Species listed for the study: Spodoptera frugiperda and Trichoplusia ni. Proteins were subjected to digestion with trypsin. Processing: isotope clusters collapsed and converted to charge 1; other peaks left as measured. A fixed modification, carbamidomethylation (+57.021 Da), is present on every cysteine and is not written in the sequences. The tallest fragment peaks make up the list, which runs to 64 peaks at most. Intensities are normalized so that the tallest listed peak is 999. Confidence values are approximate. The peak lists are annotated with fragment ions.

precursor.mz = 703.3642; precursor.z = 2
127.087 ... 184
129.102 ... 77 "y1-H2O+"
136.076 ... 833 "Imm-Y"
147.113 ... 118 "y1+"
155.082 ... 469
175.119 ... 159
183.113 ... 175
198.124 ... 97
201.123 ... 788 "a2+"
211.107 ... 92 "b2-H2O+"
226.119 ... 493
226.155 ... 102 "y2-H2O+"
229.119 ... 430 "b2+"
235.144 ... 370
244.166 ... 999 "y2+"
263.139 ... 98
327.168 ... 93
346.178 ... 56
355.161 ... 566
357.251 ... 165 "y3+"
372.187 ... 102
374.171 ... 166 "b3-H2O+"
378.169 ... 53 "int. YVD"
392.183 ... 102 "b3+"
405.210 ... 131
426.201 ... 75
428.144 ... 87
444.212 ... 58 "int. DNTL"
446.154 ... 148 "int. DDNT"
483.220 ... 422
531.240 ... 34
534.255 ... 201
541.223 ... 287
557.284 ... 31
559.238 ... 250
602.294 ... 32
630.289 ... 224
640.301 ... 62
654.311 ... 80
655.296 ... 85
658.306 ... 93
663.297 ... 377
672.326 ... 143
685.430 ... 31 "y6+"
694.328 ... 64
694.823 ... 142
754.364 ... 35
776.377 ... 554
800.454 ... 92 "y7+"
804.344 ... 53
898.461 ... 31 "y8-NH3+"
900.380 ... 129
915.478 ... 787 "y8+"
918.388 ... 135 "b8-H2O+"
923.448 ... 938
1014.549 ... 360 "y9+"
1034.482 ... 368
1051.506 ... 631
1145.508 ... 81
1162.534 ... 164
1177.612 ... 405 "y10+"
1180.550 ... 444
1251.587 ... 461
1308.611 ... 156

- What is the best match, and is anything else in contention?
  EVYVDDNTLIPK (confidence 0.99)

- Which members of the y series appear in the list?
  y1, y2, y3, y6, y7, y8, y9 and y10.

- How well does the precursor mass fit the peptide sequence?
  Theoretical m/z = 703.3641, thus error = +0.1 ppm.

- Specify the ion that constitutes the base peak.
  The ion y2+ gives the peak at m/z 244.166; it corresponds to the last 2 residues (PK), charge 1+.

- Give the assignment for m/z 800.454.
  Assignment for m/z 800.454: y7+, i.e. the last 7 residues (DNTLIPK), charge 1+.